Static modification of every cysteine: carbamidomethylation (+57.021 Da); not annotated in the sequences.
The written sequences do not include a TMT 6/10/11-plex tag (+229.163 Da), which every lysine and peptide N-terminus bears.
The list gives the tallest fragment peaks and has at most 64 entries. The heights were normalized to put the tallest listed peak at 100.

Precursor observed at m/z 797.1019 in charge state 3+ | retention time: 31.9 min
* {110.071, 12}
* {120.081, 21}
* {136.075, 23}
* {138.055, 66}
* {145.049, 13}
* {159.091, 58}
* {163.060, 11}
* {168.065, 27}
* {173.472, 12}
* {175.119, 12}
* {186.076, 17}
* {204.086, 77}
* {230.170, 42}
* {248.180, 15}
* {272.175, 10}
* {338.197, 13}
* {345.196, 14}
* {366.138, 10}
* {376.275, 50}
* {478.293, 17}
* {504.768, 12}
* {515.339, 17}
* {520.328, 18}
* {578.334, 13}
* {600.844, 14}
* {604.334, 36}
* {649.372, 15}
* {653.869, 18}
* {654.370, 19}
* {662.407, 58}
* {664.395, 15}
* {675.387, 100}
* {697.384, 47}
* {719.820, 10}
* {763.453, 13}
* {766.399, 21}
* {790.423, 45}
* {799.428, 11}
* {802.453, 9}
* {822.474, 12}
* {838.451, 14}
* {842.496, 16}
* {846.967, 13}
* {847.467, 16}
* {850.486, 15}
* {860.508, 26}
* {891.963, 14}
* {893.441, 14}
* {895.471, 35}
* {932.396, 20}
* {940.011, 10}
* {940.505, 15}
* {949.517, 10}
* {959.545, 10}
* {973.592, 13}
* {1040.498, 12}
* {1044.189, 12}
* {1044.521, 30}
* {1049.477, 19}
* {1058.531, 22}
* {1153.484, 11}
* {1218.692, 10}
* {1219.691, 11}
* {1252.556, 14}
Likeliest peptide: TIAFPTISTGIYGYPSDK [0.99]
Modified residues: only the fixed ones
Calculated mass: 2388.2983 Da
Error: -6.0 ppm
Intensity explained: 35%
Bonds covered: 11 of 17
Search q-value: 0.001
From protein: Macro domain-containing protein (CTHT_0030920, G0S469)
Taxon: Chaetomium thermophilum
Measured neutral mass: 2388.284 Da
Residues the ladder does not order: T1-A3, P5-T6, S8-G10, S16-D17
Peak identities:
675.387	y4
662.407	b4
376.275	y1
230.170	intact tag
895.471	y6
860.508	b6
136.075	immonium Y
1058.531	y7
120.081	immonium F
515.339	b3
842.496	b6-18
838.451	y5
578.334	y3
338.197	y4^2+
973.592	b7
1219.691	b10 isotope
1218.692	b10

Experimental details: Source organism: Thermochaetoides thermophila. The sample: strain: CGMCC 3.17990; material: mycelium; medium: CCM medium; time: 3 days growth; temperature: 30, 50 and 55 °C mixed in one TMT set; fraction: 2. The digesting enzyme was trypsin. Fragmentation: HCD; instrument: Q Exactive Plus.